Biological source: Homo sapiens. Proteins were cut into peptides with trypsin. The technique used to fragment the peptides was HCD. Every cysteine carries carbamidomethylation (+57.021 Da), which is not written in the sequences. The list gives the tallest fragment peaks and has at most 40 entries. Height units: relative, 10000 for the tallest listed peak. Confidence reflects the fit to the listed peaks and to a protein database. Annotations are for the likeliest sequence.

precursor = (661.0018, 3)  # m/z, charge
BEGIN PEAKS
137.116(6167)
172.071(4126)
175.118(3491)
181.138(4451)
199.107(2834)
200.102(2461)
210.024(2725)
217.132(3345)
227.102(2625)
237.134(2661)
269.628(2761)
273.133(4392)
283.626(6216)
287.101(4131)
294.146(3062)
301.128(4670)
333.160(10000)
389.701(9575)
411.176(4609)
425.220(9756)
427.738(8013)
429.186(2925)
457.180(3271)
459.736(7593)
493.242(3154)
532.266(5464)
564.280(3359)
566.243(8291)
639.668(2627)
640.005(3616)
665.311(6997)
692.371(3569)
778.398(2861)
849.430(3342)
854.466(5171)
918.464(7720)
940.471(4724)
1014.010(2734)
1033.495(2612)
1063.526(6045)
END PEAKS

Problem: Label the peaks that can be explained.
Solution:
294.146,y2
493.242,y4
564.280,y5
692.371,y6
918.464,y8
459.736,y8(2+)
1033.495,y9
301.128,b2
429.186,b3
566.243,b4
283.626,b4(2+)
665.311,b5
333.160,b5(2+)
778.398,b6
389.701,b6(2+)
849.430,b7
425.220,b7(2+)
1063.526,b9
532.266,b9(2+)
854.466,y8-CH4SO
427.738,y8-CH4SO(2+)
411.176,b3-H2O
273.133,a2
639.668,parent-CH4SO(3+)
199.107,PE-CO internal
200.102,AQ internal
227.102,PE internal
237.134,HV internal
640.005,parent-CH4SO(3+)+i

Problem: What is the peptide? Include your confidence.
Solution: HYQHVLAVDPEKAAQM(ox)K
Posterior probability: 0.99

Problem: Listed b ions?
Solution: b2, b3, b4, b5, b6, b7 and b9.

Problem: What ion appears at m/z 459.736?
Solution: Identity of m/z 459.736: y8(2+) - the last 8 residues (PEKAAQMK), charge 2+.